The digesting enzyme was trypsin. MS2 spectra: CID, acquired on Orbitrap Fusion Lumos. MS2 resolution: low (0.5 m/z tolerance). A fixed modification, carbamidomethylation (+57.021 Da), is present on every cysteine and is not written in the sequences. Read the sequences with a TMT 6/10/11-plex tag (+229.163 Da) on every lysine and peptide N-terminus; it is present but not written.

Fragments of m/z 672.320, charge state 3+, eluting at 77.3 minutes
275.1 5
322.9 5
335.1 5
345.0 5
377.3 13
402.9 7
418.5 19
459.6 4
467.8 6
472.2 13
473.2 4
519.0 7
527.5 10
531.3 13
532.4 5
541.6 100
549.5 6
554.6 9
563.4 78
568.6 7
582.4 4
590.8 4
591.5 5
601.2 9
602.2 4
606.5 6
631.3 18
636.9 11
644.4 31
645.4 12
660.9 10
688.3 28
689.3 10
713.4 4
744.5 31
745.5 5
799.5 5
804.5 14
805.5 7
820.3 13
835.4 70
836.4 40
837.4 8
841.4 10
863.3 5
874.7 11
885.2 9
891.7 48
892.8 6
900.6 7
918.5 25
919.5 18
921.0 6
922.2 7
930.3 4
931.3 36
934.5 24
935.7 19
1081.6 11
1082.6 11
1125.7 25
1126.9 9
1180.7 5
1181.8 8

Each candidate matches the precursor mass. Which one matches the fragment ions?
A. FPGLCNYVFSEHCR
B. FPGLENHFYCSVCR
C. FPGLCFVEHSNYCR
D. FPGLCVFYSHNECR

Option A. b and y ions with a match: 20 for A, 6 for B, 11 for C and 8 for D.

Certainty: high, 99%
Annotation: 335.1 y2; 377.3 b1; 418.5 y6^2; 467.8 y7^2; 472.2 y3; 473.2 y3 isotope; 531.3 b3; 541.6 b7^2; 549.5 y8^2; 590.8 b8^2; 601.2 y4; 602.2 y4 isotope; 606.5 y9^2; 644.4 b4; 645.4 b4 isotope; 688.3 y5; 689.3 y5 isotope; 804.5 b5; 805.5 b5 isotope; 820.3 y13^2; 835.4 y6; 836.4 y6 isotope; 900.6 b6-H2O; 918.5 b6; 919.5 b6 isotope; 921.0 b13^2; 934.5 y7; 1081.6 b7; 1180.7 b8